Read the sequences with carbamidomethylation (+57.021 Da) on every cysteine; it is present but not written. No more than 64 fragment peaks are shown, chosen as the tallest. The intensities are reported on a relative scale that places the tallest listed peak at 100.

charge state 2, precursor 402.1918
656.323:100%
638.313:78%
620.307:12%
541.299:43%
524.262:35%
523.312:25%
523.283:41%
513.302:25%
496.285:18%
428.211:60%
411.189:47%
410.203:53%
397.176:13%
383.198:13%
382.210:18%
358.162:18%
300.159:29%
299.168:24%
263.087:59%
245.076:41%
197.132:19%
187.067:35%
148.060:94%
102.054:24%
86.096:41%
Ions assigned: y1+ +E = 148.060; y2+ +D = 263.087; b3+ +QLG = 299.168; b4+ +E = 428.211; b5+ +L = 541.299; b6+ +D = 656.323; y2-H2O+ = 245.076; y3-H2O+ = 358.162; b4-H2O+ = 410.203; b4-NH3+ = 411.189; b5-H2O+ = 523.283; b5-NH3+ = 524.262; b6-H2O+ = 638.313; a5+ = 513.302; imm L/I = 86.096; imm E = 102.054
Rank 1: QLGELDE (fairly high)
Calculated mass: 802.3709 Da; Share of listed intensity explained: 81%; Cleavages seen: 4 of 6; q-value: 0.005; Observed mass: 802.369 Da; Residues the ladder does not order: Q1-G3

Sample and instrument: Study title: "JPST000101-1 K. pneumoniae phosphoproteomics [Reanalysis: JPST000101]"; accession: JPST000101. The sample comes from Klebsiella pneumoniae. Experimental condition: extract: phosphopeptide enrichment. Proteins were subjected to digestion with trypsin. The instrument was TripleTOF 5600.